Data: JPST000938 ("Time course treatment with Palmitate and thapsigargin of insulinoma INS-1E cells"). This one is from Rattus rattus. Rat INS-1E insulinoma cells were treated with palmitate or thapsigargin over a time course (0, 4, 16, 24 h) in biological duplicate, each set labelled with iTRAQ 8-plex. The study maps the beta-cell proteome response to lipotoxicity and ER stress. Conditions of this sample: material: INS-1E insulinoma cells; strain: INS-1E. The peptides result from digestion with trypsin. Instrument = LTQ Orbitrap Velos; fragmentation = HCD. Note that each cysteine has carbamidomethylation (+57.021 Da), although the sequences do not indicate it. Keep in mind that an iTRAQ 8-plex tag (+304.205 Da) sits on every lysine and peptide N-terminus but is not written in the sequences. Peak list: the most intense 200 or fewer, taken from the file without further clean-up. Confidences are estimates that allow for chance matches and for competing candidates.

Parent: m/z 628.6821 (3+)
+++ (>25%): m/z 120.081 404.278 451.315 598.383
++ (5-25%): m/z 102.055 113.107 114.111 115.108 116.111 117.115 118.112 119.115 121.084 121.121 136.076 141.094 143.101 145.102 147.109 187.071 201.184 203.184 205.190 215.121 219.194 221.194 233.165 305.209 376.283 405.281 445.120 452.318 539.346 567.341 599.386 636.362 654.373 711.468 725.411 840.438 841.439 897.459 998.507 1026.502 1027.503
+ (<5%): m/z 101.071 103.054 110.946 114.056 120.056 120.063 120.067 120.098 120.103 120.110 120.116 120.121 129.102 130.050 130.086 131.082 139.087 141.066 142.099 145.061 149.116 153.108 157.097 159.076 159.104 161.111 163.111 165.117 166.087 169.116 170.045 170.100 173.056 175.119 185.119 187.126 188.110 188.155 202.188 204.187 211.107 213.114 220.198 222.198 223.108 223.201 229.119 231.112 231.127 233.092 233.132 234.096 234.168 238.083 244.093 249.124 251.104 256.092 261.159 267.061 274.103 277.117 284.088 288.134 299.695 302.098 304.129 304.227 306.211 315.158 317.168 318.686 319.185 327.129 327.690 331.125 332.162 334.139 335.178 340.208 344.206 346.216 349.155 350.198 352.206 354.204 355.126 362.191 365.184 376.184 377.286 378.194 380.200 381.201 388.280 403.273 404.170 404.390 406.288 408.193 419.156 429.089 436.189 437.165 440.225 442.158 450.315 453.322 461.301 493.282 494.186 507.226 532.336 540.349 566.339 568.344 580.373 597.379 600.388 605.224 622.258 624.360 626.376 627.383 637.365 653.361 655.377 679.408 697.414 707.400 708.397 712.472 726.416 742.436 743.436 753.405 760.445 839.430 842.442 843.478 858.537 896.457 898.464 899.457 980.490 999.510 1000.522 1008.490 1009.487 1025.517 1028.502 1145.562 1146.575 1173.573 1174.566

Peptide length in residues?
The peptide has 11 residues.

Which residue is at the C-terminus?
It is lysine (K).

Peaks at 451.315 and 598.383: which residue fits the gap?
The spacing comes out at 147.068. That corresponds to phenylalanine (F), residue mass 147.068.

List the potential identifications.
{"VYSADGEFLFK": "confident"}

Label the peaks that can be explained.
y1 451.32
y2 598.38
y2^2 299.70
y3 711.47
y4 858.54
b1 404.28
b2 567.34
b3 654.37
b4 725.41
b5 840.44
b6 897.46
b7 1026.50
b8 1173.57
y2-H2O 580.37
b3-H2O 636.36
b4-H2O 707.40
b7-H2O 1008.49
a1 376.28
a2 539.35
a3 626.38
a4 697.41
a7 998.51
a8 1145.56
int(SA-CO) 131.08
int(SA-H2O) 141.07
int(DG-CO) 145.06
int(SA) 159.08
int(DG) 173.06
int(AD) 187.07
int(YS-CO) 223.11
int(YS-H2O) 233.09
int(FL-CO) 233.17
int(ADG) 244.09
int(EF-CO) 249.12
int(YS) 251.10
int(SAD-H2O) 256.09
int(FL) 261.16
int(SAD) 274.10
int(EF) 277.12
int(DGE-H2O) 284.09
int(DGE) 302.10
int(SADG) 331.13
int(GEF) 334.14
int(YSAD) 437.17
immonium E 102.06
immonium Y 136.08
intact tag 305.21
reporter 113.11
reporter 114.11
reporter 115.11
reporter 116.11
reporter 117.12
reporter 118.11
reporter 119.12
reporter 120.10
reporter 120.11
reporter 120.12
reporter 120.12
reporter 121.12
int(YS-H2O) isotope 234.10
int(FL-CO) isotope 234.17
intact tag isotope 306.21
a1 isotope 377.29
b1 isotope 405.28
b1 2nd isotope 406.29
y1 isotope 452.32
y1 2nd isotope 453.32
a2 isotope 540.35
b2 isotope 568.34
y2 isotope 599.39
y2 2nd isotope 600.39
a3 isotope 627.38
b3-H2O isotope 637.37
b3 isotope 655.38
b4-H2O isotope 708.40
y3 isotope 712.47
b4 isotope 726.42
b5 isotope 841.44
b5 2nd isotope 842.44
b6 isotope 898.46
b6 2nd isotope 899.46
a7 isotope 999.51
a7 2nd isotope 1000.52
b7-H2O isotope 1009.49
b7 isotope 1027.50
b7 2nd isotope 1028.50
a8 isotope 1146.58
b8 isotope 1174.57

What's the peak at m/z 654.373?
Ion: b3. m/z: 654.373. Corresponds to the first 3 residues (VYS), charge 1+.

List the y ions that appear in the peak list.
y1, y2, y3 and y4.

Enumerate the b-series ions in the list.
b1, b2, b3, b4, b5, b6, b7 and b8.